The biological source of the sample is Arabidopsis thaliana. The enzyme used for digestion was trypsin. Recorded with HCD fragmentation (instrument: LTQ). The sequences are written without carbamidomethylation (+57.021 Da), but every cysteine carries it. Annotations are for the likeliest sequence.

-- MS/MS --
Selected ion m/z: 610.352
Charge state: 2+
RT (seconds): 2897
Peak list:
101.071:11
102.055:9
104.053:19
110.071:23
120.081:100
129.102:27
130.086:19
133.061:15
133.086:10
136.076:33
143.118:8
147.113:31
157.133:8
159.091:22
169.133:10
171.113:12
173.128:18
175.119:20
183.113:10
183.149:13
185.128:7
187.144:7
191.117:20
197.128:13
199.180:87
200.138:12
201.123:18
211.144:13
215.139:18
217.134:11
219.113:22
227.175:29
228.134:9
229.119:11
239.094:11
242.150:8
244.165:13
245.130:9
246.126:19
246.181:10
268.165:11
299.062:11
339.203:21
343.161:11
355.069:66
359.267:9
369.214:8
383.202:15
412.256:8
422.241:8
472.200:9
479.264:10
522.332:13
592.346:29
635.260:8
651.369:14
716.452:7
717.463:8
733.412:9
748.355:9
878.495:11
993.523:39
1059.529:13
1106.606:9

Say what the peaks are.
147.113 (y1), 246.181 (y2), 359.267 (y3), 522.332 (y4), 651.369 (y5), 878.495 (y7), 993.523 (y8), 1106.606 (y9), 227.175 (b2), 129.102 (y1-H2O), 130.086 (y1-NH3), 199.180 (a2), 343.161 (int. LDN), 472.200 (int. DNIE), 102.055 (immonium E), 136.076 (immonium Y)

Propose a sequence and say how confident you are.
LLDNIEYLVK (confidence 0.99)

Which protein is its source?
Cyclin-H1-1 (CYCH1-1, Q8W5S1), residues 270 to 279; number of other genes with the same peptide: 4.